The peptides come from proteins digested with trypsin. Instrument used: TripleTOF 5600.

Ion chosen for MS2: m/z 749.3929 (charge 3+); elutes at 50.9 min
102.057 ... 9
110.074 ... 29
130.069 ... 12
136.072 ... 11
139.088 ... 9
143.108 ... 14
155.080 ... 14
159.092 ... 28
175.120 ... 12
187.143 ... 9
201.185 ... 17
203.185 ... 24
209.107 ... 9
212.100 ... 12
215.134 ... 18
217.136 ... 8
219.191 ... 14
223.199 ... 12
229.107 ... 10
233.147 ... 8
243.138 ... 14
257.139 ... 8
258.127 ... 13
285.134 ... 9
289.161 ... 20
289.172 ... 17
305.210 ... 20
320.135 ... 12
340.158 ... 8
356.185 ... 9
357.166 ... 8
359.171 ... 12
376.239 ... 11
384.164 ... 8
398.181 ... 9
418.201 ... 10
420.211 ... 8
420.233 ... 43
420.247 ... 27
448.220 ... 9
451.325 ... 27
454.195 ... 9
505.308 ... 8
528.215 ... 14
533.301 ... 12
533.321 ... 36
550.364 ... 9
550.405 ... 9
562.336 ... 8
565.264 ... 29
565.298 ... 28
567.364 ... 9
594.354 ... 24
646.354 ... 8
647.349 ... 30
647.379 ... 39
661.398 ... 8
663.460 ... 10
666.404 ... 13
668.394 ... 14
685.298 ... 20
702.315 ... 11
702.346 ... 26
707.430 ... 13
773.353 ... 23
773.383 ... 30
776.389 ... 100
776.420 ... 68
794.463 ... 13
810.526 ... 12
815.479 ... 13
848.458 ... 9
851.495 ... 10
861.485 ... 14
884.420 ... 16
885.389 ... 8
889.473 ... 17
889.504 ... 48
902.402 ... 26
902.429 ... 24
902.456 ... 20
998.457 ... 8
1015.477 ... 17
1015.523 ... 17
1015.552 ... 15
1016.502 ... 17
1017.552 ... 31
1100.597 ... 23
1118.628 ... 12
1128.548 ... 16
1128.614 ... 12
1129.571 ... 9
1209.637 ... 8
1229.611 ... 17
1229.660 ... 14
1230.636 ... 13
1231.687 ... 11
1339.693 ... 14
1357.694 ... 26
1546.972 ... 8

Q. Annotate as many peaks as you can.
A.
| m/z | ion |
|---|---|
| 175.120 | y1 +R |
| 289.161 | y2 +N |
| 418.201 | y3 +E |
| 565.264 | y4 +F |
| 773.383 | y6 +AH |
| 902.402 | y7 +E |
| 1015.477 | y8 +I |
| 1229.611 | y10 +TL |
| 1357.694 | y11 +Q |
| 420.233 | b1 +[+304.2054]-D |
| 533.321 | b2 +L |
| 647.379 | b3 +N |
| 776.420 | b4 +E |
| 889.504 | b5 +L |
| 1017.552 | b6 +Q |
| 1231.687 | b8 +TL |
| 685.298 | y5-NH3 |
| 885.389 | y7-NH3 |
| 998.457 | y8-NH3 |
| 1339.693 | y11-H2O |
| 1100.597 | b7-H2O |
| 528.215 | int(HFEN) |
| 110.074 | immonium H |
| 305.210 | cleaved tag |

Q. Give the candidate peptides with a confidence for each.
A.
1. [+304.2054]-DLNELQTLIEAHFENR: almost certain, 99%

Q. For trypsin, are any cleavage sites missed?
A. There are none.

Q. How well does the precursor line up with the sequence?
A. The calculated m/z comes out at 749.3955, for an error of -3.4 ppm.

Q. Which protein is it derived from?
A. Troponin T, cardiac muscle (TNNT2, A0ABI7W800), residues 163 to 178; the same sequence is also encoded elsewhere (other genes: 2).

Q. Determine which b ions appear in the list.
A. b1, b2, b3, b4, b5, b6 and b8.